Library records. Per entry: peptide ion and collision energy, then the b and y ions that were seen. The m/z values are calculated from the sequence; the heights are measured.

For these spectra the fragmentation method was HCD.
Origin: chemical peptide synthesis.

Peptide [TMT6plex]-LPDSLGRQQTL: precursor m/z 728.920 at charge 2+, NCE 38
132.102 (30) y1
233.150 (70) y2
343.254 (1000) b1
361.208 (10) y3
440.307 (10) b2
484.790 (90) b7^2+
489.267 (10) y4
548.819 (20) b8^2+
555.334 (300) b3
612.849 (20) b9^2+
642.366 (130) b4
645.368 (20) y5
663.372 (20) b10^2+
702.389 (40) y6
755.450 (80) b5
812.472 (50) b6
815.473 (30) y7
902.505 (380) y8
968.573 (10) b7
1017.532 (30) y9
1114.585 (490) y10

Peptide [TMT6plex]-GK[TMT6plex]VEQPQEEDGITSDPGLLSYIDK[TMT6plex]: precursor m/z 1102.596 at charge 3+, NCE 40
287.192 (20) b1
322.728 (40) b2^2+
372.263 (60) b3^2+
376.276 (1000) y1
436.784 (390) b4^2+
491.303 (440) y2
500.813 (550) b5^2+
549.340 (120) b6^2+
604.387 (370) y3
613.369 (380) b7^2+
644.450 (250) b2
677.890 (370) b8^2+
742.411 (170) b9^2+
743.518 (150) b3
767.450 (270) y4
799.925 (510) b10^2+
828.436 (480) b11^2+
854.482 (580) y5
872.561 (440) b4
884.978 (70) b12^2+
935.502 (30) b13^2+
967.566 (310) y6
1000.619 (630) b5
1036.531 (70) b15^2+
1080.650 (70) y7
1097.672 (20) b6
1105.057 (20) y18^2+
1137.672 (100) y8
1225.730 (90) b7
1234.724 (460) y9
1354.773 (50) b8
1436.783 (40) y11
1483.816 (30) b9
1537.831 (30) y12
1598.843 (40) b10
1655.864 (20) b11

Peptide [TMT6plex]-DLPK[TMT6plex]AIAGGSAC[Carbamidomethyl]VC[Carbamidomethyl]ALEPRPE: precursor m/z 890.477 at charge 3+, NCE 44
148.060 (20) y1
245.113 (460) y2
345.197 (1000) b1
401.214 (20) y3
456.800 (160) b4^2+
458.281 (290) b2
492.318 (210) b5^2+
498.267 (670) y4
548.860 (140) b6^2+
555.334 (30) b3
584.379 (60) b7^2+
612.889 (40) b8^2+
641.400 (50) b9^2+
684.916 (110) b10^2+
720.435 (70) b11^2+
740.394 (20) y6
800.450 (50) b12^2+
811.431 (40) y7
912.592 (40) b4
971.461 (40) y8
983.629 (30) b5
1096.713 (10) b6
1230.561 (20) y10
1573.710 (20) y15
1686.794 (10) y16

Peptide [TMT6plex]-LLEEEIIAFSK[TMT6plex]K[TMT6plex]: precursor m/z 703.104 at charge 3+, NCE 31
343.254 (610) b1
367.270 (60) y2^2+
376.276 (380) y1
410.786 (220) y3^2+
456.338 (280) b2
484.321 (510) y4^2+
519.839 (390) y5^2+
576.381 (330) y6^2+
585.381 (300) b3
632.923 (340) y7^2+
714.424 (200) b4
733.534 (150) y2
761.966 (440) y9^2+
820.566 (410) y3
826.487 (420) y10^2+
843.466 (620) b5
866.518 (360) b11^2+
883.029 (1000) y11^2+
956.550 (680) b6
967.634 (500) y4
1038.671 (380) y5
1069.634 (270) b7
1140.671 (290) b8
1151.755 (150) y6

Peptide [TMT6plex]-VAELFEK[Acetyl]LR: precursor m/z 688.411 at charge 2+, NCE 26
175.119 (650) y1
329.239 (940) b1
400.276 (300) b2
458.309 (600) y3
529.318 (560) b3
544.813 (430) b7^2+
642.402 (280) b4
734.420 (190) y5
789.471 (260) b5
847.504 (500) y6
918.513 (330) b6
976.546 (250) y7
1047.583 (1000) y8
1088.619 (500) b7

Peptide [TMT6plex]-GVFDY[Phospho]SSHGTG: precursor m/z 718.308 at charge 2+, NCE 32
371.167 (330) y4
386.260 (140) b2
458.199 (100) y5
601.758 (930) b8^2+
630.268 (1000) b9^2+
648.355 (430) b4
680.792 (430) b10^2+
891.385 (160) b5
978.417 (330) b6
1065.449 (540) b7

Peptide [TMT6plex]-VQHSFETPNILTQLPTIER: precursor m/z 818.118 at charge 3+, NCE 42
175.119 (540) y1
297.682 (530) b3^2+
304.162 (110) y2
308.177 (40) y5^2+
329.239 (400) b1
341.198 (840) b4^2+
414.732 (180) b5^2+
417.246 (60) y3
457.297 (1000) b2
479.253 (510) b6^2+
518.293 (80) y4
529.777 (310) b7^2+
578.303 (80) b8^2+
594.356 (490) b3
615.346 (660) y5
635.325 (120) b9^2+
649.377 (20) y11^2+
681.388 (380) b4
691.867 (30) b10^2+
728.430 (210) y6
828.457 (160) b5
856.489 (160) y7
957.536 (620) y8
1058.547 (130) b7
1070.620 (280) y9
1183.704 (60) y10
1269.642 (20) b9
1297.747 (30) y11
1394.800 (70) y12

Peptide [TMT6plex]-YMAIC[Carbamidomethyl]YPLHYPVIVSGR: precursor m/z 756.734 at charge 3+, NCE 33
175.119 (30) y1
319.172 (30) y3
364.227 (10) y7^2+
393.234 (30) b1
418.241 (30) y4
445.758 (10) y8^2+
514.288 (120) y9^2+
524.274 (40) b2
531.325 (30) y5
570.830 (10) y10^2+
595.311 (90) b3
619.356 (100) y11^2+
630.393 (30) y6
689.846 (370) b9^2+
700.888 (30) y12^2+
708.395 (190) b4
727.446 (1000) y7
771.378 (140) b10^2+
868.426 (230) b5
869.438 (110) b12^2+
890.509 (360) y8
925.980 (10) b13^2+
1027.568 (150) y9
1031.489 (240) b6
1128.542 (10) b7
1140.652 (40) y10
1237.705 (80) y11
1241.626 (190) b8

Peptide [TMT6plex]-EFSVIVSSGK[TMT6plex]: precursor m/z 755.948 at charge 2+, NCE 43
359.213 (900) b1
376.276 (190) y1
433.297 (250) y2
506.281 (450) b2
520.329 (260) y3
593.313 (1000) b3
607.361 (450) y4
692.382 (680) b4
706.430 (300) y5
805.466 (350) b5
819.514 (160) y6
904.534 (100) b6
918.582 (40) y7
991.566 (30) b7
1005.614 (40) y8
1152.683 (30) y9

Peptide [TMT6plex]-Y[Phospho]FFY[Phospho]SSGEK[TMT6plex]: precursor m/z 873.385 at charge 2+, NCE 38
376.276 (1000) y1
473.200 (980) b1
505.318 (140) y2
562.340 (390) y3
620.268 (350) b2
649.372 (260) y4
736.404 (370) y5
767.337 (370) b3
979.434 (150) y6
1010.366 (140) b4
1097.398 (40) b5
1126.502 (140) y7
1273.570 (200) y8
1370.495 (100) b8

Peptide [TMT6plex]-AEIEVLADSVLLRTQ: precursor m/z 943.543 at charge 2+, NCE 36
147.076 (70) y1
248.124 (150) y2
301.207 (460) b1
404.225 (110) y3
430.250 (1000) b2
517.309 (80) y4
543.334 (350) b3
630.393 (70) y5
672.377 (750) b4
729.462 (40) y6
771.445 (520) b5
816.494 (890) y7
819.985 (110) b13^2+
870.509 (40) b14^2+
884.529 (270) b6
931.521 (100) y8
955.566 (110) b7
1002.558 (160) y9
1070.593 (270) b8
1115.642 (180) y10
1157.625 (80) b9
1214.710 (150) y11
1256.694 (30) b10
1343.753 (130) y12
1369.778 (30) b11
1456.837 (90) y13
1482.862 (10) b12
1585.880 (50) y14

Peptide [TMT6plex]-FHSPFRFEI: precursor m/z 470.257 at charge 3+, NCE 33
132.102 (100) y1
257.652 (780) b2^2+
301.168 (350) b3^2+
349.695 (40) b4^2+
377.239 (510) b1
404.721 (390) y6^2+
501.280 (50) b6^2+
514.298 (580) b2
564.314 (110) y4
601.330 (180) b3
639.335 (130) b8^2+
711.382 (310) y5
808.435 (1000) y6
895.467 (160) y7

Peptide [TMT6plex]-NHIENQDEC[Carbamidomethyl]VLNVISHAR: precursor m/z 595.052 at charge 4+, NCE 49
175.119 (350) y1
192.111 (30) y3^2+
235.627 (10) y4^2+
241.140 (130) b2^2+
246.156 (100) y2
297.682 (100) b3^2+
344.213 (360) b1
362.203 (170) b4^2+
383.215 (60) y3
419.224 (200) b5^2+
470.247 (210) y4
481.272 (1000) b2
483.254 (110) b6^2+
540.767 (190) b7^2+
583.331 (180) y5
594.356 (260) b3
605.289 (50) b8^2+
682.399 (60) y6
723.399 (230) b4
796.442 (110) y7
837.442 (100) b5
909.526 (40) y8
965.500 (30) b6
1080.527 (30) b7
1209.570 (30) b8